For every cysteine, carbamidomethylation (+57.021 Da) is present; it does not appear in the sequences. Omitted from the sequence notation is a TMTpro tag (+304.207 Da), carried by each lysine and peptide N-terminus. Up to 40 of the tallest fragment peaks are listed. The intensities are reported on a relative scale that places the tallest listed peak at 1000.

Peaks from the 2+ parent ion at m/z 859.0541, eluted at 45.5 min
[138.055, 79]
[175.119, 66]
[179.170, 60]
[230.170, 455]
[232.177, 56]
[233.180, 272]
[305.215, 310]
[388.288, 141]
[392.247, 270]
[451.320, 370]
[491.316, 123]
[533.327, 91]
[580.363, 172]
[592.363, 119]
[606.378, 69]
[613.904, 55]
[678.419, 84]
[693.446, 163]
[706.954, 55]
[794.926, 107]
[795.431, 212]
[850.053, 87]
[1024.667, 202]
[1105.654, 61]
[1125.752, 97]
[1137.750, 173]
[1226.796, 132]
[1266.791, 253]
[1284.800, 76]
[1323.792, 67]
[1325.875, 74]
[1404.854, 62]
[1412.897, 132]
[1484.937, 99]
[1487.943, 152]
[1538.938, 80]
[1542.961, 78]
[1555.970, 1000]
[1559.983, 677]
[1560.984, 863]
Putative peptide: SVTKLEK
Confidence: 0.99
Mods: only the fixed ones
Elemental formula: C59[13C]21H140N12[15N]6O21
Mass error: -1.8 ppm
Intensity explained: 34%
Bonds covered: 6 of 6
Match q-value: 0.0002
From protein: Tropomyosin alpha-1 chain (TPM1, P09493)
Protein positions: 245-251
Species: Homo sapiens
Labelled peaks: y1 = 451.32, y2 = 580.36, y3 = 693.45, y4 = 1125.75, y5 = 1226.80, y5^2+ = 613.90, y6 = 1325.88, b1 = 392.25, b2 = 491.32, b3 = 592.36, b4 = 1024.67, b5 = 1137.75, b6 = 1266.79, precursor-18^2+ = 850.05, whole tag = 305.22

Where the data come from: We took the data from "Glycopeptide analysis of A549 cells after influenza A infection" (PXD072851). The sample: organism: Homo sapiens; influenza A virus; strain: A549; material: cells; fraction: F13. Protease: trypsin. Fragmentation was carried out by HCD.